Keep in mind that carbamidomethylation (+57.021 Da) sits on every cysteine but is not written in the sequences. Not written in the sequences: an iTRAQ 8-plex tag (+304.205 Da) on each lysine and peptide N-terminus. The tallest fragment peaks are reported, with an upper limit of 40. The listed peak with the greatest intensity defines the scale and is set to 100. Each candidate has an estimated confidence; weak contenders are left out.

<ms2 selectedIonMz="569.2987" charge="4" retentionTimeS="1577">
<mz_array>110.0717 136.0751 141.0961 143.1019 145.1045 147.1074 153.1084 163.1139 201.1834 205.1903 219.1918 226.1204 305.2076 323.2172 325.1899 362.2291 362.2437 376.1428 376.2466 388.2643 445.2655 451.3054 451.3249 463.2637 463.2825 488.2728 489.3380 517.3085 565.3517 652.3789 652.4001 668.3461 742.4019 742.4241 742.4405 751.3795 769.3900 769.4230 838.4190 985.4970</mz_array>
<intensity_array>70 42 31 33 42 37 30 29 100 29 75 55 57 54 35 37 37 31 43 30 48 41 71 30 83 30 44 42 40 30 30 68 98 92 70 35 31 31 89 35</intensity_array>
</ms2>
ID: TFDTLEGADPSSLANK - 90%
Mods: only the fixed ones | Formula: C85[13C]14H160N24[15N]2O34 | Precursor mass error: -15.1 ppm | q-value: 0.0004 | Neutral mass: 2273.166 Da | Order not shown by the fragments: T1-D3, L5-A14
Explained peaks: whole tag 305.21, y1 451.32, y2 565.35, b3 668.35, b4-H2O 751.38, b4 769.39

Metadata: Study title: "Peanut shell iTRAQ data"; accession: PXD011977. Sample from Arachis hypogaea. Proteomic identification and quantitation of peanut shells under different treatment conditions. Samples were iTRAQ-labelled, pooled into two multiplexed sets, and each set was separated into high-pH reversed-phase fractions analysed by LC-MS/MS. Conditions of this sample: run type: fraction series; material: shell; extract: high-pH reversed-phase peptide fraction; itraq channels: mixed treatment conditions. The proteins had been digested by trypsin. The measurements were made on TripleTOF 5600.